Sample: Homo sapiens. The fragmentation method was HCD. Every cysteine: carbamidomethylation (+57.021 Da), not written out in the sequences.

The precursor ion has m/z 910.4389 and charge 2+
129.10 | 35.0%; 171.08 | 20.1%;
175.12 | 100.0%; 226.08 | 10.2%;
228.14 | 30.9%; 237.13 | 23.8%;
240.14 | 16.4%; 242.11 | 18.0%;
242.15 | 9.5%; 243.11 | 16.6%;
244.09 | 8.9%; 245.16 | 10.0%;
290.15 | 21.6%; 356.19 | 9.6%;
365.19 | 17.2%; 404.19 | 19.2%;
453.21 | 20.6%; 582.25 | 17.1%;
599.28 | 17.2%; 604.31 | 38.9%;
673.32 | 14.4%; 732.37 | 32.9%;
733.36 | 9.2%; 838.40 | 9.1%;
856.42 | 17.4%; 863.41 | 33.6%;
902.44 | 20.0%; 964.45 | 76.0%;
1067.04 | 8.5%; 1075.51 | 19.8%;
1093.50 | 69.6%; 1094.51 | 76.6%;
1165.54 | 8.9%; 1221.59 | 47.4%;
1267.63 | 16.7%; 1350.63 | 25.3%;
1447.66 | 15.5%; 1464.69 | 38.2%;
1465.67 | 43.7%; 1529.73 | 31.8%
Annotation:
* 175.12 = y1
* 1094.51 = y9 13C
* 964.45 = y8
* 1093.50 = y9
* 1221.59 = y10
* 604.31 = y5
* 1464.69 = y12
* 863.41 = y7
* 732.37 = y6
* 228.14 = b3
* 1350.63 = y11
* 290.15 = y2
* 453.21 = b5-NH3
* 404.19 = y3
* 856.42 = b8
* 599.28 = b6
* 582.25 = b6-NH3
* 243.11 = QN internal
* 1447.66 = y12-NH3
* 226.08 = NE-H2O internal
* 356.19 = b4
* 242.15 = IQ internal
* 838.40 = b8-H2O
* 244.09 = NE internal
Shortlist:
- GGIQNEKETMQSLNDR (very high)
Calculated mass: 1818.8530 Da
Precursor mass error: +5.6 ppm
Source protein: Keratin, type I cytoskeletal 18 (KRT18, P05783)
Protein positions: 75-90
Species: Homo sapiens
Observed mass: 1818.863 Da
Order not fixed by the main ion series: G1-I3, S12-L13